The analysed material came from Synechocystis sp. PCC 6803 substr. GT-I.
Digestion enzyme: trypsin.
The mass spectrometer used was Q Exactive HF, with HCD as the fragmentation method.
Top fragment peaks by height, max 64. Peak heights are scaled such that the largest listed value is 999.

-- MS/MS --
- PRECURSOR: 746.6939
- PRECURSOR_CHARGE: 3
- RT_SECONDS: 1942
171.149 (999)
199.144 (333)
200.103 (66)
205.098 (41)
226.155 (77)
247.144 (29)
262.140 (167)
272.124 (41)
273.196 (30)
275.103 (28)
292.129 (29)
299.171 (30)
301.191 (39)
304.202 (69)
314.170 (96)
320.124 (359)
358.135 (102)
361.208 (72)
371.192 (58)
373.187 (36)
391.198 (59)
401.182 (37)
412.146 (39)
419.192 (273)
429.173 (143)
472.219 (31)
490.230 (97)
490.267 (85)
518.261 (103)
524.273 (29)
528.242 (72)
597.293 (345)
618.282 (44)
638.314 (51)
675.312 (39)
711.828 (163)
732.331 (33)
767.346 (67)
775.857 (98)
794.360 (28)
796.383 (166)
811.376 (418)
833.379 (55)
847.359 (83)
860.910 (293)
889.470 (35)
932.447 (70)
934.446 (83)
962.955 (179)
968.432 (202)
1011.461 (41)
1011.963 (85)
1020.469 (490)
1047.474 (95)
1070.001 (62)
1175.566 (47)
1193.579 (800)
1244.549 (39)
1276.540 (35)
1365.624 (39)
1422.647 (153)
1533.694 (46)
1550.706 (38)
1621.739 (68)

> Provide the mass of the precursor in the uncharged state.
(m/z − 1.00728) × 3 = 2237.060 Da.

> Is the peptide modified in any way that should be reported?
No, none to report.

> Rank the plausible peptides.
VVDGFVAQGGDPKGDGTGGYVDK - 0.99

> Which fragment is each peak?
171.149: a2
199.144: b2
200.103: int AQ
205.098: int GF
226.155: int PK
247.144: int FV
262.140: y2
272.124: int VDG
299.171: int VAQ
314.170: b3
320.124: int DGF
358.135: int QGGD
361.208: y3
371.192: b4
419.192: int VDGF
490.267: a5
518.261: b5
524.273: y4
597.293: y12 2+
638.314: y6
711.828: y15 2+
767.346: y16-NH3 2+
775.857: y16 2+
796.383: y8
811.376: y17 2+
860.910: y18 2+
934.446: y19 2+
962.955: y20 2+
968.432: y10
1011.461: y21-H2O 2+
1011.963: y21-NH3 2+
1020.469: y21 2+
1070.001: y22 2+
1175.566: y12-H2O
1193.579: y12
1365.624: y14
1422.647: y15
1533.694: y16-NH3
1550.706: y16
1621.739: y17

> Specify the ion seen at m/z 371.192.
For m/z 371.192, the assignment is b4: the first 4 residues (VVDG), charge 1+.

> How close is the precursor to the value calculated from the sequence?
Theoretical m/z = 746.6940, thus error = -0.1 ppm.